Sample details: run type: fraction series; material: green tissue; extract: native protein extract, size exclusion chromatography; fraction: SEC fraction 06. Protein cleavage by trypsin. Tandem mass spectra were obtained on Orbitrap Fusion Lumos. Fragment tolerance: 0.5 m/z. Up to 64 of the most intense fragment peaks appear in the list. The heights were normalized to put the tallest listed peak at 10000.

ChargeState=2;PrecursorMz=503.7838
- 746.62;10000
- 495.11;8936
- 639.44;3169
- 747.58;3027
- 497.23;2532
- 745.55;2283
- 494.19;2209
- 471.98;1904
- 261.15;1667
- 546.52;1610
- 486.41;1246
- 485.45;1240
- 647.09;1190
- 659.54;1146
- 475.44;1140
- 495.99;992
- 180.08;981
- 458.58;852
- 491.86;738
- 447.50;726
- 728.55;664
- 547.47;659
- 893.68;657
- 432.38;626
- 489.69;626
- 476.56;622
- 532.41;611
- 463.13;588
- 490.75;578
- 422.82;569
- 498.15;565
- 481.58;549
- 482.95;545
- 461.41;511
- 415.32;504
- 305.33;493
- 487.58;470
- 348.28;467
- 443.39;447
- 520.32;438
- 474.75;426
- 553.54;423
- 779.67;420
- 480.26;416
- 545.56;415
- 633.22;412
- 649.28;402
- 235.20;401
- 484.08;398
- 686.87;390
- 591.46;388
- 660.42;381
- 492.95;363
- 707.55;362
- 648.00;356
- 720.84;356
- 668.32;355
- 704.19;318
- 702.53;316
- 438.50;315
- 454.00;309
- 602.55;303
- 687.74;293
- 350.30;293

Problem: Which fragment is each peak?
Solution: y3 = 305.33, y5 = 475.44, y6 = 546.52, y7 = 659.54, y8 = 746.62, y9 = 893.68, b2 = 261.15, b3 = 348.28, b4 = 461.41, b5 = 532.41, b7 = 702.53, y8-H2O = 728.55, b4-H2O = 443.39, a8 = 745.55, p-H2O²⁺ = 495.11, y6 isotope = 547.47, y7 isotope = 660.42, y8 isotope = 747.58

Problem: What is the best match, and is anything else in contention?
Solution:
1. LM(+15.99)SLAGLASK: very high, 99%

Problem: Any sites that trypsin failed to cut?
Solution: No.

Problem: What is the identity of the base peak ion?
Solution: The signal at m/z 746.62 corresponds to y8, namely the last 8 residues (SLAGLASK), charge 1+.

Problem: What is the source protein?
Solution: Eukaryotic translation initiation factor 3 subunit M (SELMODRAFT_416377, D8RZ34), residues 301 to 310; it is shared, with other genes numbering 1.